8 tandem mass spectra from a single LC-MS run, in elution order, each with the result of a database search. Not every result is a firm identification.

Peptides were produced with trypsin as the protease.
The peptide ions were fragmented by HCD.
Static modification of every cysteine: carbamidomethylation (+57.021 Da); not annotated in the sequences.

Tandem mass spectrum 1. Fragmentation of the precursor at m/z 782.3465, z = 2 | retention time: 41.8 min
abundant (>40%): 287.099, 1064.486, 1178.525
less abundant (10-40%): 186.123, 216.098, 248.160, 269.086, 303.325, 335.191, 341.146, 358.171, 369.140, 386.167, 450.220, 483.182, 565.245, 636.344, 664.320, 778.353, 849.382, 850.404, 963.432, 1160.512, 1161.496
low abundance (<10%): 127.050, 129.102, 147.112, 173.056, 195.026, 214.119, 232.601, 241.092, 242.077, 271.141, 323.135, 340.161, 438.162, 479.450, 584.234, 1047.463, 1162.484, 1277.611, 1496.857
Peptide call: N(deam)GNVNTNANVDDSTK
Match confidence: probable
Fragment assignments: b(3) = 287.099, y(11) = 1178.525, y(10) = 1064.486, y(5) = 565.245, y(9) = 963.432, y(7) = 778.353, a(4) = 358.171, y(11)-17 = 1161.496, b(4) = 386.167, y(8) = 849.382, y(4) = 450.220, y(11)-18 = 1160.512, y(3) = 335.191, y(6) = 664.320, b(5)-17 = 483.182, b(3)-18 = 269.086, internal-NV-28 = 186.123, b(4)-17 = 369.140, y(2) = 248.160, internal-NT = 216.098, y(12) = 1277.611, y(1) = 147.112, y(10)-17 = 1047.463, b(6)-17 = 584.234, b(2) = 173.056, internal-GNV = 271.141, y(1)-18 = 129.102, internal-NV = 214.119

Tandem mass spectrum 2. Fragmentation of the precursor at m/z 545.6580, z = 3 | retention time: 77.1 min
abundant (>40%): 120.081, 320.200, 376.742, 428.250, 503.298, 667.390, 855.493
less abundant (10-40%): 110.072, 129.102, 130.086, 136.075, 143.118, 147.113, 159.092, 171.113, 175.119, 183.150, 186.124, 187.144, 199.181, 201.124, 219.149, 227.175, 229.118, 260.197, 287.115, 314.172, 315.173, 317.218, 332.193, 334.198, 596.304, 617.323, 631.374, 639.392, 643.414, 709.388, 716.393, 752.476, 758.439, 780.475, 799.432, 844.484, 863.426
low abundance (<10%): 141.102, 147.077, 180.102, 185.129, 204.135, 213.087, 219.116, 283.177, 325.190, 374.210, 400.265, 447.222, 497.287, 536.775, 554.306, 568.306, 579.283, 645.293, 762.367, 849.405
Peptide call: RKPDGILPN(deam)GLNVIK
Match confidence: confident
Fragment assignments: y(8) = 855.493, y(8)^2 = 428.250, b(6) = 667.390, y(1) = 147.113, y(1)-18 = 129.102, y(7) = 758.439, b(7) = 780.475, a(7) = 752.476, internal-PN(deam)GLNV = 596.304, y(1)-17 = 130.086, a(6) = 639.392, b(6)^2 = 334.198, y(2) = 260.197, y(6) = 643.414, b(5) = 554.306, b(4) = 497.287, b(6)-18^2 = 325.190

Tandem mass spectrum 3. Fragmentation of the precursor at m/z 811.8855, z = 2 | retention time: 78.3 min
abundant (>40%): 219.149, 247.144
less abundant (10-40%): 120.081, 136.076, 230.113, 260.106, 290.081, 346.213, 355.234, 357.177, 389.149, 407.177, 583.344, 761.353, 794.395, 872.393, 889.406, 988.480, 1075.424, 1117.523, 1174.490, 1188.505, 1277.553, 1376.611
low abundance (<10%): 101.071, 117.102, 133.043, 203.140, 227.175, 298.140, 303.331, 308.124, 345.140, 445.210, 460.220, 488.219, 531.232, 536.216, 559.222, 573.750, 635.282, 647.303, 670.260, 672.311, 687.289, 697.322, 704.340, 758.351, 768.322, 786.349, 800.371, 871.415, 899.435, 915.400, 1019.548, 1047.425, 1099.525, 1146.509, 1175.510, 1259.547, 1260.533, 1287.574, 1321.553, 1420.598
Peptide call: VFVCEVQGGHSGYIA
Match confidence: confident
Fragment assignments: b(2) = 247.144, a(2) = 219.149, imm F = 120.081, y(12) = 1277.553, y(8) = 761.353, internal-VCE = 389.149, internal-CE = 290.081, y(10) = 988.480, y(9)-17 = 872.393, b(3) = 346.213, imm Y = 136.076, y(11) = 1117.523, internal-EVQ = 357.177, internal-VC = 260.106, y(13) = 1376.611, y(9) = 889.406, y(9)-18 = 871.415, internal-VCEV = 488.219, b(5) = 635.282, imm Q = 101.071, internal-FVCE = 536.216, y(2) = 203.140, imm C(cam) = 133.043, y(6) = 647.303, y(12)-18 = 1259.547, y(7) = 704.340, y(11)-18 = 1099.525, y(9)^2 = 445.210, internal-SGY = 308.124, b(14)-18^2 = 758.351, y(12)-17 = 1260.533

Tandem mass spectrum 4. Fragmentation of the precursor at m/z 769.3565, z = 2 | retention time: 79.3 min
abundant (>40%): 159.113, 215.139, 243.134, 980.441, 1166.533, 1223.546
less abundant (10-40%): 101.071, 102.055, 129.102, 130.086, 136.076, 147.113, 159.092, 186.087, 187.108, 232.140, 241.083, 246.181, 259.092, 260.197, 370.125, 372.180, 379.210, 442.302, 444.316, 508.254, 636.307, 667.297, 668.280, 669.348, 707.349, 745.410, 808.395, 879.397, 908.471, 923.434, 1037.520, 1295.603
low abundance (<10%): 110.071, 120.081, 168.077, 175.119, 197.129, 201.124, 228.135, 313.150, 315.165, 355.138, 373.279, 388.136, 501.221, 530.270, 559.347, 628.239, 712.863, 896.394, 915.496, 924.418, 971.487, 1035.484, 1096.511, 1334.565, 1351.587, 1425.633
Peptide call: SVQGWGDTAQEFGR
Match confidence: confident
Fragment assignments: y(9) = 980.441, y(11) = 1223.546, a(2) = 159.113, y(10) = 1166.533, imm Q = 101.071, y(7) = 808.395, b(2) = 187.108, y(12)-18^2 = 667.297, y(6) = 707.349, y(3) = 379.210, imm W = 159.092, y(5) = 636.307, y(8) = 923.434, internal-QG = 186.087, y(2) = 232.140, y(4) = 508.254, imm E = 102.055, y(12)-17 = 1334.565, y(12) = 1351.587, imm F = 120.081, b(3) = 315.165, internal-VQ = 228.135, y(1) = 175.119

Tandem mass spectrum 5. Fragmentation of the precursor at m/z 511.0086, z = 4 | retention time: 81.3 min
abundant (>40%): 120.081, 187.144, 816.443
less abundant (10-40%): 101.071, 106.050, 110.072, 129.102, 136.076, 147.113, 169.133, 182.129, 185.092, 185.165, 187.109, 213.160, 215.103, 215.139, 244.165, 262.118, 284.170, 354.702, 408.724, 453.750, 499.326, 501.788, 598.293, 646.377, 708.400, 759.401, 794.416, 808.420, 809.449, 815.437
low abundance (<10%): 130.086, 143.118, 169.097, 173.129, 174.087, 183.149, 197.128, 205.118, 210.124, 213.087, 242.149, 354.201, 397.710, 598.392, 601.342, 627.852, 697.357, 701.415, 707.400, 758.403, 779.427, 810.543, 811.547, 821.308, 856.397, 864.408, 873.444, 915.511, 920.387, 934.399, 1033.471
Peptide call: TIVDGYSHFNLPVAQDHK
Match confidence: probable
Fragment assignments: a(2) = 187.144, imm F = 120.081, y(7) = 794.416, b(2) = 215.139, y(5) = 598.293, imm Y = 136.076, y(1)-18 = 129.102, imm H = 110.072, y(1) = 147.113, y(2) = 284.170, imm Q = 101.071, y(1)-17 = 130.086, y(7)^2 = 397.710, y(15)^2 = 864.408, b(2)-18 = 197.128, y(6) = 697.357

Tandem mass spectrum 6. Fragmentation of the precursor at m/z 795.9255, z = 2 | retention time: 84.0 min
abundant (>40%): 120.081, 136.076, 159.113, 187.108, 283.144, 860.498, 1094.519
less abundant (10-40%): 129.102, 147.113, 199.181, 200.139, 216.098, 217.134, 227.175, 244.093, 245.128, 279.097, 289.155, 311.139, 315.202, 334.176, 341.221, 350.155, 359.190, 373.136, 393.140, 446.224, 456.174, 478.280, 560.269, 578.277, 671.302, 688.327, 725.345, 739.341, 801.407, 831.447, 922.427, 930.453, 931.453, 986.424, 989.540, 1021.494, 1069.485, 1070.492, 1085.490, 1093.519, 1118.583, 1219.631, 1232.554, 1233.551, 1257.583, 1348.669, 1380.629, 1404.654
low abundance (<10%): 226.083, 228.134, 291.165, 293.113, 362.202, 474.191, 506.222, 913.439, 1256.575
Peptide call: unidentified

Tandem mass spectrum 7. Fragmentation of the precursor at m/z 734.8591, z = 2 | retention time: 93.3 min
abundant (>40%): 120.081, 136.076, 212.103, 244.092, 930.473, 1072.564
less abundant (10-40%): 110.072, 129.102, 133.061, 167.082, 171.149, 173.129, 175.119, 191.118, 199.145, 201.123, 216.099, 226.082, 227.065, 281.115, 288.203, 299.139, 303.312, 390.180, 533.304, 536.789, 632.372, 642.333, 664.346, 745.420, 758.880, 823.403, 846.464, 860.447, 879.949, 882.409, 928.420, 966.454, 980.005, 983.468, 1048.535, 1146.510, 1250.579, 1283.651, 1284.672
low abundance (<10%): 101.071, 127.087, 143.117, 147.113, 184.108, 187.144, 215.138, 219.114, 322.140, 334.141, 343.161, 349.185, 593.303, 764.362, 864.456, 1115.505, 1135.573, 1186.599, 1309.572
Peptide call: AFDSPSFNTVDLR
Match confidence: likely
Fragment assignments: imm F = 120.081, y(1) = 175.119, y(9) = 1048.535, a(2) = 191.118, y(2) = 288.203, y(11) = 1250.579, b(2) = 219.114, y(7) = 864.456, b(3) = 334.141, y(10) = 1135.573

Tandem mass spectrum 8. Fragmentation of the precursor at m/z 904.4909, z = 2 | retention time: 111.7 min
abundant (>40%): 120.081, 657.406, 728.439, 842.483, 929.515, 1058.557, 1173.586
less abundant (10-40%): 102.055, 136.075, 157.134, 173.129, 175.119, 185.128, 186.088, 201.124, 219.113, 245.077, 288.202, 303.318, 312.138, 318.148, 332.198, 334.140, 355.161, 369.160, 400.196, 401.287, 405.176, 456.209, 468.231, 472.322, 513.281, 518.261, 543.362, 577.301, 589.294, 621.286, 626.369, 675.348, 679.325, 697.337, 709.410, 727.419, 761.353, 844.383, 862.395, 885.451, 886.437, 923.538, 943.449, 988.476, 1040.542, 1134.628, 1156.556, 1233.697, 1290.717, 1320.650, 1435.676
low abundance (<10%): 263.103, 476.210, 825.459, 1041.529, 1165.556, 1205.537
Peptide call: YVHLITPVPGGVGPMTVA
Match confidence: probable
Fragment assignments: y(10) = 885.451, b(5) = 626.369, b(4) = 513.281, b(8) = 923.538, b(3) = 400.196, b(12) = 1233.697, b(6) = 727.419, b(13) = 1290.717, y(5) = 518.261, b(6)-18 = 709.410, imm Y = 136.075, b(11) = 1134.628